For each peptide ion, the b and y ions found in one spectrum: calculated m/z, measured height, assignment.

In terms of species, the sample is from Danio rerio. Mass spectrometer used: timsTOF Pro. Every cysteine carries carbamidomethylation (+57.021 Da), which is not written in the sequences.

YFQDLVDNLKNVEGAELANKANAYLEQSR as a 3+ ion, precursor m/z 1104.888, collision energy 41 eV
311.139=39 [b2], 390.210=15 [y3], 519.252=90 [y4],
554.225=75 [b4], 590.309=100 [y10++], 632.336=74 [y5],
667.309=31 [b5], 675.838=34 [b11++], 682.849=18 [y12++],
766.377=44 [b6], 789.894=41 [b13++], 795.400=16 [y6],
853.923=49 [b15++], 867.942=39 [y16++], 881.404=16 [b7],
918.444=62 [b16++], 932.463=16 [y17++], 974.986=61 [b17++],
1010.505=69 [b18++], 1039.019=39 [y19++], 1051.517=54 [y9],
1108.531=16 [b9], 1224.114=93 [b22++], 1449.737=15 [b12]

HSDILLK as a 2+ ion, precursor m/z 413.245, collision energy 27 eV
225.098=95 [b2], 340.125=100 [b3], 373.281=73 [y3],
453.209=22 [b4], 566.293=22 [b5]

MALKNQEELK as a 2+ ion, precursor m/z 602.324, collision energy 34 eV
203.085=79 [b2], 260.197=75 [y2], 316.169=48 [b3],
389.239=64 [y3], 518.282=36 [y4], 558.307=20 [b5],
646.341=64 [y5], 686.365=100 [b6], 760.384=91 [y6],
815.408=38 [b7], 888.479=38 [y7], 1072.600=20 [y9]

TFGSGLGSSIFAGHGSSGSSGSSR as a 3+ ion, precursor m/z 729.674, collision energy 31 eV
306.145=80 [b3], 393.177=44 [b4], 406.204=68 [y4],
503.221=61 [y11++], 531.732=81 [y12++], 563.282=85 [b6],
567.250=80 [y13++], 580.269=100 [y6], 620.304=12 [b7],
637.290=37 [y7], 640.784=37 [y14++], 660.323=80 [b14++],
697.326=28 [y15++], 707.336=12 [b8], 724.322=24 [y8],
740.842=55 [y16++], 784.358=79 [y17++], 804.376=61 [b18++],
812.869=57 [y18++], 868.375=45 [y10], 869.411=27 [y19++],
897.922=51 [y20++], 941.438=63 [y21++], 963.435=63 [b22++],
969.949=60 [y22++], 1005.434=92 [y11], 1043.483=35 [y23++],
1062.456=12 [y12], 1280.561=12 [y14]

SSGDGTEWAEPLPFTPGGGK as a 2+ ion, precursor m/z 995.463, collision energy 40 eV
318.177=47 [y4], 347.120=40 [b4], 404.141=30 [b5],
415.230=94 [y5], 505.189=40 [b6], 516.278=60 [y6],
634.231=74 [b7], 663.346=59 [y7], 760.399=100 [y8],
820.311=97 [b8], 873.483=31 [y9], 891.348=13 [b9],
970.536=73 [y10], 1020.391=51 [b10], 1099.578=30 [y11],
1170.615=30 [y12], 1230.527=13 [b12]

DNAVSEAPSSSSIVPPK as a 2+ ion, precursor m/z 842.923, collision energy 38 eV
341.218=100 [y3], 440.287=35 [y4], 553.371=40 [y5],
616.257=8 [b6], 640.403=21 [y6], 727.435=32 [y7],
958.411=10 [b10], 1045.443=46 [b11], 1132.475=39 [b12],
1344.628=25 [b14], 1538.733=19 [b16]

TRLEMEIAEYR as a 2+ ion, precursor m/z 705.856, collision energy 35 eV
338.182=98 [y2], 371.240=73 [b3], 467.225=86 [y3],
500.283=100 [b4], 538.262=59 [y4], 631.323=60 [b5],
651.346=27 [y5], 760.366=72 [b6], 780.389=24 [y6],
873.450=41 [b7], 911.429=24 [y7], 944.487=66 [b8],
1040.472=59 [y8], 1073.530=64 [b9], 1153.556=55 [y9]